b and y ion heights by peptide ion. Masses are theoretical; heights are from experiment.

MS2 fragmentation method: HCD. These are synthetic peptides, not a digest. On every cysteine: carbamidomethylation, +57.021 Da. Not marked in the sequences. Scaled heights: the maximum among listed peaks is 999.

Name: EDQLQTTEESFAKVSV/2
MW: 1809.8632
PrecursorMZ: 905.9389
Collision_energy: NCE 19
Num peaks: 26
205.118 320 y2
304.187 213 y3
373.135 441 b3
432.282 419 y4
486.219 297 b4
503.319 223 y5
614.278 321 b5
650.387 161 y6
715.326 227 b6
737.419 231 y7
754.349 189 b13²⁺
803.883 999 b14²⁺
816.373 151 b7
847.399 520 b15²⁺
866.462 203 y8
945.416 97 b8
995.504 207 y9
1074.459 143 b9
1096.552 332 y10
1161.491 82 b10
1197.600 521 y11
1325.658 392 y12
1379.596 303 b12
1438.742 121 y13
1507.691 57 b13
1606.760 110 b14

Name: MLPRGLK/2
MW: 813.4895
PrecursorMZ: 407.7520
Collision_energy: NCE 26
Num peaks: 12
147.113 98 y1
245.132 136 b2
260.197 7 y2
285.690 197 y5²⁺
317.218 7 y3
342.185 4 b3
342.232 56 y6²⁺
473.319 9 y4
498.286 4 b4
570.372 999 y5
668.391 74 b6
683.456 97 y6

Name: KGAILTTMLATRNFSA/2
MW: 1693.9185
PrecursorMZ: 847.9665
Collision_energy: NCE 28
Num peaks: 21
186.124 72 b2
257.161 228 b3
370.245 683 b4
483.329 491 b5
584.377 146 b6
594.299 150 y5
629.371 153 b12²⁺
686.392 135 b13²⁺
695.347 343 y6
759.927 543 b14²⁺
766.384 501 y7
803.443 497 b15²⁺
816.465 323 b8
879.468 483 y8
929.549 155 b9
1000.586 118 b10
1010.509 508 y9
1111.556 709 y10
1212.604 999 y11
1325.688 527 y12
1438.772 132 y13

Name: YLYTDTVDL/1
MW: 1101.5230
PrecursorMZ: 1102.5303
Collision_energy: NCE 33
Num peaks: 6
247.129 57 y2
277.155 999 b2
440.218 163 b3
541.266 100 b4
656.293 57 b5
757.340 51 b6

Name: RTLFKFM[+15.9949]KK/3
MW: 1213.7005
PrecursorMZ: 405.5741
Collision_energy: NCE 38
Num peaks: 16
147.113 266 y1
186.124 20 b3²⁺
258.156 544 b2
275.208 351 y2
285.159 18 y4²⁺
323.705 9 b5²⁺
349.207 11 y5²⁺
371.240 999 b3
397.240 76 b6²⁺
422.243 131 y3
518.309 506 b4
569.312 131 y4
646.404 218 b5
697.407 20 y5
793.472 29 b6
844.475 5 y6

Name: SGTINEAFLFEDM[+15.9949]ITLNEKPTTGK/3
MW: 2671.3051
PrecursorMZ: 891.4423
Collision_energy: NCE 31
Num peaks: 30
145.061 44 b2
147.113 114 y1
204.134 149 y2
246.108 579 b3
305.182 156 y3
406.230 64 y4
503.282 999 y5
544.801 44 y10²⁺
602.278 89 b6
631.377 250 y6
673.315 46 b7
674.861 42 y12²⁺
732.374 70 y13²⁺
760.420 144 y7
796.895 51 y14²⁺
870.430 191 y15²⁺
874.463 365 y8
926.972 113 y16²⁺
987.547 217 y9
1000.506 102 y17²⁺
1036.024 72 y18²⁺
1080.536 42 b10
1088.595 439 y10
1100.546 46 y19²⁺
1157.567 61 y20²⁺
1201.679 92 y11
1348.714 61 y12
1463.741 89 y13
1592.784 51 y14
1739.852 46 y15

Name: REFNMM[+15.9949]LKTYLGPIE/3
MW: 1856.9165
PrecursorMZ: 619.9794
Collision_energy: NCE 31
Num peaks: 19
148.060 999 y1
358.197 217 y3
415.219 123 y4
433.219 72 b3
533.762 33 b8²⁺
547.262 165 b4
584.286 94 b9²⁺
665.818 283 b10²⁺
678.303 214 b5
691.366 32 y6
713.359 50 y12²⁺
722.360 66 b11²⁺
750.871 744 b12²⁺
792.414 39 y7
799.397 93 b13²⁺
825.338 231 b6
855.939 165 b14²⁺
938.422 470 b7
1066.517 79 b8

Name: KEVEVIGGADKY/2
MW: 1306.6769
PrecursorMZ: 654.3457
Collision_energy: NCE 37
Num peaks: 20
182.081 378 y1
258.145 526 b2
310.176 886 y2
357.213 512 b3
425.203 304 y3
486.256 291 b4
496.240 122 y4
553.262 316 y5
585.324 595 b5
610.283 999 y6
698.408 258 b6
723.367 672 y7
755.430 94 b7
812.451 107 b8
822.436 320 y8
883.488 108 b9
951.478 274 y9
998.515 219 b10
1050.547 347 y10
1179.589 143 y11

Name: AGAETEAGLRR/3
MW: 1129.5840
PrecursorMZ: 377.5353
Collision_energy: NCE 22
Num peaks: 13
129.066 125 b2
175.119 19 y1
200.103 41 b3
251.166 3 y4²⁺
286.685 38 y5²⁺
329.146 8 b4
351.206 26 y6²⁺
401.730 320 y7²⁺
466.251 380 y8²⁺
501.770 578 y9²⁺
530.281 999 y10²⁺
572.363 3 y5
701.405 2 y6

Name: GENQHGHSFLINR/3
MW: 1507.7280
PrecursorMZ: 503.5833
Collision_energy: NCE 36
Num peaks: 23
175.119 363 y1
187.071 334 b2
289.162 256 y2
301.114 47 b3
380.660 113 b7²⁺
402.246 744 y3
424.176 93 b8²⁺
429.173 20 b4
443.748 67 y7²⁺
472.259 107 y8²⁺
497.710 20 b9²⁺
515.330 999 y4
540.789 280 y9²⁺
566.232 58 b5
623.253 50 b6
661.839 86 y11²⁺
662.398 634 y5
749.430 979 y6
760.312 23 b7
847.344 23 b8
886.489 313 y7
943.511 526 y8
1080.570 95 y9

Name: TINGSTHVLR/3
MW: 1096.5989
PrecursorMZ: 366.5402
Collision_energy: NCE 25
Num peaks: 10
175.119 328 y1
215.139 239 b2
262.669 116 y4²⁺
288.203 167 y2
313.193 138 y5²⁺
385.219 393 y7²⁺
387.271 141 y3
442.241 999 y8²⁺
524.330 276 y4
625.378 231 y5

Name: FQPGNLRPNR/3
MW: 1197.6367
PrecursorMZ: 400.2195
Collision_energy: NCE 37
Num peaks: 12
175.119 497 y1
193.611 14 y3²⁺
271.662 12 y4²⁺
276.134 78 b2
289.162 20 y2
328.204 45 y5²⁺
385.225 35 y6²⁺
386.215 378 y3
413.736 188 y7²⁺
462.262 999 y8²⁺
526.291 31 y9²⁺
826.464 14 y7

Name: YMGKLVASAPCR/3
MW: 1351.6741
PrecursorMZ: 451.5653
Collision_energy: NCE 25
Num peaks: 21
175.119 74 y1
216.605 332 y3²⁺
252.123 51 y4²⁺
295.111 112 b2
335.150 27 y2
382.212 17 b7²⁺
432.202 999 y3
480.228 22 b4
501.282 19 y9²⁺
503.239 192 y4
529.792 476 y10²⁺
590.271 497 y5
593.312 23 b5
595.313 295 y11²⁺
661.309 424 y6
692.380 76 b6
760.377 185 y7
763.417 72 b7
850.449 32 b8
873.461 107 y8
921.486 20 b9

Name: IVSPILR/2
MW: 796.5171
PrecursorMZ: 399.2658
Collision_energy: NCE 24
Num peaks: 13
175.119 22 y1
213.160 243 b2
249.674 77 y4²⁺
288.203 11 y2
293.190 80 y5²⁺
300.192 40 b3
342.724 2 y6²⁺
397.245 1 b4
401.287 24 y3
498.340 182 y4
510.329 1 b5
585.372 999 y5
684.440 134 y6